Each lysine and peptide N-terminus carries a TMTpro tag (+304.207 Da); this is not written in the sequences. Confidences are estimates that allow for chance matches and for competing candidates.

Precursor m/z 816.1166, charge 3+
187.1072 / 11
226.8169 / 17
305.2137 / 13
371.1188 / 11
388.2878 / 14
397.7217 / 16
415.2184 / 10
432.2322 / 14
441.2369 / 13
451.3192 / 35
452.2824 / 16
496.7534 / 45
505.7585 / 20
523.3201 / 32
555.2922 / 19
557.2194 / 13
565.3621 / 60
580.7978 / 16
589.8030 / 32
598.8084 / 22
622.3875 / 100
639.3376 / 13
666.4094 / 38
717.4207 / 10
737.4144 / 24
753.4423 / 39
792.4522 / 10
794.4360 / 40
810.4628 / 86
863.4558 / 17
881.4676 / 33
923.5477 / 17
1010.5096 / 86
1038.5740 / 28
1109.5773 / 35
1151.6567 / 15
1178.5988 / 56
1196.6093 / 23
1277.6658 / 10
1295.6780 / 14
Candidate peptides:
1. FAVN[+0.9840]GSEVSVIDLGSTNK (99%)
Modified residues: deamidation on N4; Monoisotopic mass: 2445.3248 Da; Bonds covered: 17 of 17; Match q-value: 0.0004; Protein's organism: Bdellovibrio bacteriovorus; Order taken from the database: none
Ion assignments: y1 = 451.3192; y2 = 565.3621; y3 = 666.4094; y4 = 753.4423; y5 = 810.4628; y6 = 923.5477; y7 = 1038.5740; y8 = 1151.6567; b1 = 452.2824; b2 = 523.3201; b3 = 622.3875; b4 = 737.4144; b5 = 794.4360; b6 = 881.4676; b7 = 1010.5096; b8 = 1109.5773; b9 = 1196.6093; b10 = 1295.6780; y5-H2O = 792.4522; b6-H2O = 863.4558; b9-H2O = 1178.5988; b10-H2O = 1277.6658; int(VS) = 187.1072; int(EVSV) = 415.2184; intact tag = 305.2137

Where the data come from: The digesting enzyme was trypsin. Spectra from Orbitrap Fusion Lumos.